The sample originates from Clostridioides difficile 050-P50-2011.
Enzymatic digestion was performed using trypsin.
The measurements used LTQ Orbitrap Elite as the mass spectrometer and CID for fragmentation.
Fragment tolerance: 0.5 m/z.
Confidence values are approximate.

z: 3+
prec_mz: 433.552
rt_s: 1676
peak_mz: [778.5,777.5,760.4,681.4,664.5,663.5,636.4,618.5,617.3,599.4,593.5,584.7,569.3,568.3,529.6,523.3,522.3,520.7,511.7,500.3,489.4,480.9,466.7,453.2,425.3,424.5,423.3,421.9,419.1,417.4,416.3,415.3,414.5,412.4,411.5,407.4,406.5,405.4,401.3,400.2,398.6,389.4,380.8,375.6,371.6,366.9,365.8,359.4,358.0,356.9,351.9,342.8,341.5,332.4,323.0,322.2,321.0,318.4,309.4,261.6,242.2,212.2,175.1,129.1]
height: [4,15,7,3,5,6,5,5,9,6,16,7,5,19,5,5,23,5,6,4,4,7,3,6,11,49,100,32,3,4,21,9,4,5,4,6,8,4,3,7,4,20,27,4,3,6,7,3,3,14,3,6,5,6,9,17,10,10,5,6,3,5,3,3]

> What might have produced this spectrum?
1) IKEEYNVTM(ox)R (confidence 99%)

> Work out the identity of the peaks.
[(175.1, "y1"), (322.2, "y2"), (423.3, "y3"), (522.3, "y4"), (636.4, "y5"), (400.2, "y6^2"), (593.5, "y9^2"), (242.2, "b2"), (500.3, "b4"), (663.5, "b5"), (777.5, "b6"), (389.4, "b6^2"), (489.4, "b8^2"), (523.3, "y4 13C"), (778.5, "b6 13C")]

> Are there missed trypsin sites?
1 skipped, after K2.

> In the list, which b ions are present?
b2, b4, b5, b6 and b8.

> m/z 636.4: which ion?
The ion y5 accounts for m/z 636.4: the last 5 residues (NVTMR), charge 1+.